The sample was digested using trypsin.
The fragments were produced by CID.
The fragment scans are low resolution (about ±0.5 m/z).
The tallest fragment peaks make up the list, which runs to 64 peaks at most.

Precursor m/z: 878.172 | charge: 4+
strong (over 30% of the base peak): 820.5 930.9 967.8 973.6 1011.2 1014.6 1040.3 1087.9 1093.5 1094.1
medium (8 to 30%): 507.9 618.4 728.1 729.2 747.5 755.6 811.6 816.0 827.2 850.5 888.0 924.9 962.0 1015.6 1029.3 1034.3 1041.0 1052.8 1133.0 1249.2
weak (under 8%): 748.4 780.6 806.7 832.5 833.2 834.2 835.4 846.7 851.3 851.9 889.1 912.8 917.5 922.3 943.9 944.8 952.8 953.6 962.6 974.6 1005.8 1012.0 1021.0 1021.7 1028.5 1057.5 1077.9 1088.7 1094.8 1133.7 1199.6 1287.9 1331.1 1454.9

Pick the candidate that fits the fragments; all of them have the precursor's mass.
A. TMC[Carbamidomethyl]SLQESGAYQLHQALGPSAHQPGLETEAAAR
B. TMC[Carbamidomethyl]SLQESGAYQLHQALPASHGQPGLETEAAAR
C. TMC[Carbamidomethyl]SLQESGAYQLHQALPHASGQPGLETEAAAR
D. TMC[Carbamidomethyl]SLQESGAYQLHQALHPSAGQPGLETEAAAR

Choice D (TMC[Carbamidomethyl]SLQESGAYQLHQALHPSAGQPGLETEAAAR). How many b and y ions match? 20 for A, 22 for B, 21 for C and 24 for D.

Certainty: confident, 99%
Fragment matches: y31+++ (1093.5) | y30+++ (1040.3) | y28+++ (973.6) | y27+++ (930.9) | y29+++ (1011.2) | y10+ (1014.6) | y23+++ (816.0) | y15++ (728.1) | y10+ 13C (1015.6) | y10++ (507.9) | y7+ (747.5) | y6+ (618.4) | b7+ (850.5) | y15+ (1454.9) | y19++ (952.8) | y21++ (1077.9) | y26++ (1331.1) | y7+ 13C (748.4) | y12+ (1199.6) | y9+ (917.5) | b18++ (1028.5) | b7-H2O+ (832.5)